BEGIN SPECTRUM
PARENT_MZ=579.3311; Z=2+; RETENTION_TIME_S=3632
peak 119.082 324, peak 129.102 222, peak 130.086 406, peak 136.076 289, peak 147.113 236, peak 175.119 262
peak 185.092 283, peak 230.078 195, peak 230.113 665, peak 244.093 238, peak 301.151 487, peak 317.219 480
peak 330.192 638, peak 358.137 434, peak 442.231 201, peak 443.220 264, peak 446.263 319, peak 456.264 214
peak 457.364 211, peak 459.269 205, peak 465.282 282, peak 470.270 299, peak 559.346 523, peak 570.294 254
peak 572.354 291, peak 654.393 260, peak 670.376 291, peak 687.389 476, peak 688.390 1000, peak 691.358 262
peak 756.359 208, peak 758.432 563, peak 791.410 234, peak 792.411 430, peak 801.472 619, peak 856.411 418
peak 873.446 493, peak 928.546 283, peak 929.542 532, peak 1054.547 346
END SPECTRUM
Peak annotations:
| m/z | ion |
|---|---|
| 147.113 | y1 |
| 317.219 | y3 |
| 928.546 | y10 |
| 230.113 | b2 |
| 301.151 | b3 |
| 129.102 | y1-18 |
| 130.086 | y1-17 |
| 670.376 | y7-17 |
| 456.264 | y10-17^2 |
Sequence: TQAVAAAEVLGK [0.90]
Mods: none | Molecular formula: C50H88N14O17 | Theoretical neutral mass: 1156.6452 Da | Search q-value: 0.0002 | Protein: Glucosyl-3-phosphoglycerate phosphatase (gpgP, P9WIC7) | Measured neutral mass: 1156.648 Da | Order taken from the database: T1-Q2, V4-V9, L10-G11
Likely interfering peptide: NDQLEIEAVK [z=2] - b2 230.078, b3 358.137, y4 446.263, y5 559.346, y6 688.390, y7 801.472

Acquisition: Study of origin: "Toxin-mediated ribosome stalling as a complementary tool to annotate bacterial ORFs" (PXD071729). The sample derives from Mycobacterium tuberculosis H37Rv. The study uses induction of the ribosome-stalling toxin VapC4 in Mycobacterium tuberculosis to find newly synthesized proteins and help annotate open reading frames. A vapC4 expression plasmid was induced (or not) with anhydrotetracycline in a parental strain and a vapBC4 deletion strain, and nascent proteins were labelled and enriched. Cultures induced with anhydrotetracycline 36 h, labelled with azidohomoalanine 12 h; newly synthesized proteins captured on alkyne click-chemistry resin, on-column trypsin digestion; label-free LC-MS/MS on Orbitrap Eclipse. The digest was prepared with trypsin. Measured on Orbitrap Eclipse.